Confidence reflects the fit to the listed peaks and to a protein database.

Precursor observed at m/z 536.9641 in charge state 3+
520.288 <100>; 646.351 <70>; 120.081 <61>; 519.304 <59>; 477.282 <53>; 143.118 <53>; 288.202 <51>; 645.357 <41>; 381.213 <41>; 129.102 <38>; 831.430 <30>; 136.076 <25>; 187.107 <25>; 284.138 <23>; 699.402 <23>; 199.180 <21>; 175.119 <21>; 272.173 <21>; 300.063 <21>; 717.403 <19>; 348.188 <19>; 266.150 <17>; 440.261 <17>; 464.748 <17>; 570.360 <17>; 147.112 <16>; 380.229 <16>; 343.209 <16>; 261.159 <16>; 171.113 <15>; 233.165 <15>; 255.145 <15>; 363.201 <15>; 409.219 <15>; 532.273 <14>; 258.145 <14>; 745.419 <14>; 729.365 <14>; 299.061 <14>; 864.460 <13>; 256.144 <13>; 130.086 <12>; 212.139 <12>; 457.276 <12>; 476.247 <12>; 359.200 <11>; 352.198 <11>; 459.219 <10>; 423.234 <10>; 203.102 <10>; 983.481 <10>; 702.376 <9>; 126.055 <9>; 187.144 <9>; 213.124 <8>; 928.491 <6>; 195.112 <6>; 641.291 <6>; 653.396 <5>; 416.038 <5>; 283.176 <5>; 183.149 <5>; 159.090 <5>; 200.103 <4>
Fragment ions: 147.11 [y1], 348.19 [y4], 476.25 [y5], 646.35 [y7], 745.42 [y8], 457.28 [b4], 570.36 [b5], 717.40 [b6], 359.20 [b6++], 864.46 [b7], 129.10 [y1-H2O], 130.09 [y1-NH3], 187.11 [y2-NH3], 459.22 [y5-NH3], 212.14 [b2-H2O], 213.12 [b2-NH3], 653.40 [b6-CH4SO], 120.08 [imm(F)]
Matches:
* KTNIIM(+15.99)FVGLQGSGK [99%]
PTMs: oxidation on M6 | Calculated mass: 1607.8705 Da | Error: -0.0 ppm | Intensity explained: 29% | Bonds covered: 8 of 14 | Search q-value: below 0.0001 | Source protein: Signal recognition particle subunit SRP54 (SRP54, P20424) | Observed mass: 1607.870 Da

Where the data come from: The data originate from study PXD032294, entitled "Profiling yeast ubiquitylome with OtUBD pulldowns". Source species: Saccharomyces cerevisiae. Proteins were subjected to digestion with trypsin. Data acquired on Q Exactive.